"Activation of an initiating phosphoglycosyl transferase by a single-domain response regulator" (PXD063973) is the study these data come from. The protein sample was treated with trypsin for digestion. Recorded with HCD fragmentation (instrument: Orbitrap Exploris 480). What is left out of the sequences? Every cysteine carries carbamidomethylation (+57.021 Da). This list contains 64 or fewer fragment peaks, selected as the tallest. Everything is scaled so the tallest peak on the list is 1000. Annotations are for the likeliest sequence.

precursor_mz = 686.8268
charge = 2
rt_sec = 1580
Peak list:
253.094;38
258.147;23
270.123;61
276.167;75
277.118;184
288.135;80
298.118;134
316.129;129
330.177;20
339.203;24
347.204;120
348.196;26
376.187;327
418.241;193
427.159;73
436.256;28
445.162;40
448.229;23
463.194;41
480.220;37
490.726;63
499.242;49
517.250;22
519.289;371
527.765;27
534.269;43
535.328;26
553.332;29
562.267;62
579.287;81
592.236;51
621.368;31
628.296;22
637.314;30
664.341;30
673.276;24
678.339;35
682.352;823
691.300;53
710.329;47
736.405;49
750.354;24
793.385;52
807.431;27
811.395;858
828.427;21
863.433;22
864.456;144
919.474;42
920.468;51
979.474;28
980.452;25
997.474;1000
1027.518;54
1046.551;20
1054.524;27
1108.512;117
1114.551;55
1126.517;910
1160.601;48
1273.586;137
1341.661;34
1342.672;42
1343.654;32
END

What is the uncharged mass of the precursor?
1371.639 Da. Working: subtract the proton mass 1.00728 from the m/z, then multiply by 2.

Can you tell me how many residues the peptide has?
It contains 11 residues.

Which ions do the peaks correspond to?
276.167 → y2
277.118 → internal FE
288.135 → internal EW-CO
298.118 → internal EW-H2O
316.129 → internal EW
330.177 → y3-NH3
347.204 → y3
376.187 → b3
418.241 → y4
463.194 → internal FEW
490.726 → y8-NH3++
499.242 → y8++
519.289 → y5
534.269 → a4
562.267 → b4
592.236 → internal FEWE
628.296 → y10-H2O++
664.341 → y6-H2O
682.352 → y6
793.385 → y7-H2O
811.395 → y7
980.452 → y8-NH3
997.474 → y8
1108.512 → y9-H2O
1126.517 → y9
1273.586 → y10

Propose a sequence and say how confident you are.
* VFEWEYTAATR, 0.99

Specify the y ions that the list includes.
y2, y3, y4, y5, y6, y7, y8, y9 and y10.

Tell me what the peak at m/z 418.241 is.
The peak at m/z 418.241 is the ion y4, which here means the last 4 residues (AATR), charge 1+.